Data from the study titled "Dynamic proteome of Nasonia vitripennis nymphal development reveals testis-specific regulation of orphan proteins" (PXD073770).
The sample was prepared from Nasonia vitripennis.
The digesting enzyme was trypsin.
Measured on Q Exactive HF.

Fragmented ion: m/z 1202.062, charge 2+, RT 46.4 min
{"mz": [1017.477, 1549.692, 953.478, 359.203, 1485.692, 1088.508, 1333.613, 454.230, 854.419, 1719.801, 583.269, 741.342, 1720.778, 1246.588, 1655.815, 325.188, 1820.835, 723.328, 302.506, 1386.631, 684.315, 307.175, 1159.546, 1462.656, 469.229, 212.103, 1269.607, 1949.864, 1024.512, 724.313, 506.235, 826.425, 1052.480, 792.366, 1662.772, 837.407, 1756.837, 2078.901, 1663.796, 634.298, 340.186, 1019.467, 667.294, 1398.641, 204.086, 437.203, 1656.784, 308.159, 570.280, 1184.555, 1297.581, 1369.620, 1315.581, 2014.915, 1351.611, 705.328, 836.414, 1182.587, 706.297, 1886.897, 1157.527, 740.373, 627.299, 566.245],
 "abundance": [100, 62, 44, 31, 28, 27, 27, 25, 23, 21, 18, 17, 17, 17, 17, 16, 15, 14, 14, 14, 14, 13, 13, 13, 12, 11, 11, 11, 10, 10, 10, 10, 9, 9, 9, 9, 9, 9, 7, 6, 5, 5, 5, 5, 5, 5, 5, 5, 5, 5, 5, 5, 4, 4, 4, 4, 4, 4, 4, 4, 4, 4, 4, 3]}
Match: NPLEETGISESSAAPQSAQM(ox)PSR (near certain)
Modifications: oxidation on M20
Calculated monoisotopic mass: 2402.1020 Da
Bonds covered: 18 of 22
From protein: Serpin domain-containing protein (A0A7M7H4H3)
Residues: 408-430
Precursor neutral mass: 2402.109 Da
Interpreted peaks:
212.103  b2
307.175  b3-H2O
308.159  b3-NH3
325.188  b3
340.186  internal PLE
359.203  y3
437.203  b4-NH3
454.230  b4
469.229  internal PLEE
506.235  y4
566.245  b5-NH3
583.269  b5
627.299  internal PLEETG
634.298  y5
667.294  b6-NH3
684.315  b6
705.328  y6
723.328  b7-H2O
724.313  b7-NH3
741.342  b7
792.366  y7
826.425  a8
836.414  b8-H2O
837.407  b8-NH3
854.419  b8
953.478  y9-CH4SO
1017.477  y9
1024.512  y10-CH4SO
1052.480  b10-H2O
1088.508  y10
1157.527  b11
1159.546  y11
1182.587  y12-CH4SO
1246.588  y12
1269.607  y13-CH4SO
1297.581  b13-H2O
1315.581  b13
1333.613  y13
1369.620  b14-NH3
1386.631  b14
1462.656  y14
1485.692  y15-CH4SO
1549.692  y15
1662.772  y16
1719.801  y17
1756.837  y18-CH4SO
1820.835  y18
1949.864  y19
2014.915  y20-CH4SO
2078.901  y20